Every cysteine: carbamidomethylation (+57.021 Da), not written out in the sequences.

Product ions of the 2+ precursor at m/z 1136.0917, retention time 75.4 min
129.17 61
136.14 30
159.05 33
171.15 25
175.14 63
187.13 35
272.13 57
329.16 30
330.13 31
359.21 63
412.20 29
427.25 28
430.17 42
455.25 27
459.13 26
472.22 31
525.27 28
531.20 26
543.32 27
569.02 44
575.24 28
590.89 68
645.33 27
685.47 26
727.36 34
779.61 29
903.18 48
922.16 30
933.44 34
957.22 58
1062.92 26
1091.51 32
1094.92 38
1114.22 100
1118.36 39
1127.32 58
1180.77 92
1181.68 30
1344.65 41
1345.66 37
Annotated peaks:
m/z 159.05: b2
m/z 175.14: y1
m/z 272.13: y2
m/z 359.21: b4
m/z 412.20: b5-H2O
m/z 430.17: b5
m/z 525.27: b6-H2O
m/z 543.32: b6
m/z 590.89: y11++
m/z 727.36: y14++
m/z 957.22: y19++
m/z 1091.51: b12
m/z 1127.32: precursor-H2O++
m/z 1180.77: y11
m/z 1181.68: y11 iso1
First choice: TGAEALGSMGTDTPIAVLSARPR (prob. 90%)
Elemental formula: C95H163N29O33S
Mass error: -0.0 ppm
Bonds covered: 8 of 22
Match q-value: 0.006
Order not fixed by the main ion series: T1-G2, A3-E4, G7-M9, G10-D12, T13-R21

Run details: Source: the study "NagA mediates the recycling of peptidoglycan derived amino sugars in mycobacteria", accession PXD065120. The biological material was derived from Mycolicibacterium smegmatis. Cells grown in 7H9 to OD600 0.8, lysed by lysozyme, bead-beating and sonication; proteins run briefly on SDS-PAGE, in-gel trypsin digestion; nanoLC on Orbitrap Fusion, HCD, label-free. Experimental condition: material: whole cells; medium: Middlebrook 7H9; time: mid-exponential phase (OD600 0.8); genotype: wild type. Peptides were produced with trypsin as the protease. MS used: Orbitrap Fusion. MS2 resolution: low (0.5 m/z tolerance).